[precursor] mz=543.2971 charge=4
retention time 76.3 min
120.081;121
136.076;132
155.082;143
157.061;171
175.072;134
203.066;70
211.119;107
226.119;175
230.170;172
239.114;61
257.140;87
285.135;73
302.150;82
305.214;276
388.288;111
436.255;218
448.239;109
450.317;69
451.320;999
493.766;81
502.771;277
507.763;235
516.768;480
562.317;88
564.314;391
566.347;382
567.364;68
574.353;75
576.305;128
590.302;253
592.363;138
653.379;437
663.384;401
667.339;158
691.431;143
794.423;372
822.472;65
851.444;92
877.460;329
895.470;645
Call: (tmtpro)-MQVMTHFPGAISDK(tmtpro)
Estimated confidence: 0.99
Molecular formula: C84[13C]14H158N20[15N]4O26S2; Monoisotopic mass: 2169.1572 Da; Precursor mass error: +1.0 ppm; Explained intensity: 78%; Backbone bonds with an ion: 11 of 13; Protein match: D-beta-hydroxybutyrate dehydrogenase, mitochondrial (Bdh1, P29147); Protein positions: 326-339; Protein's organism: Rattus norvegicus; Precursor neutral mass: 2169.159 Da
Annotated peaks:
imm. F	120.081
internal-PG	155.082
internal-SD-CO	175.072
internal-SD	203.066
internal-TH-CO	211.119
internal-PGA	226.119
internal-TH	239.114
internal-HF-CO	257.140
internal-HF	285.135
internal-FPG	302.150
whole tag	305.214
b1	436.255
y1	451.320
b6-H2O++	507.763
b6++	516.768
b2	564.314
y2	566.347
b7++	590.302
y3	653.379
b3	663.384
b9++	667.339
b4	794.423
b5-H2O	877.460
b5	895.470

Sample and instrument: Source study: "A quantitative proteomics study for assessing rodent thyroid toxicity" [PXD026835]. Sample from Rattus norvegicus. Sample details: strain: Wistar (RjHan:WI), male; material: liver; fraction: 1. Digestion was done with trypsin. Peptides were fragmented with HCD and the spectra were recorded on Q Exactive HF.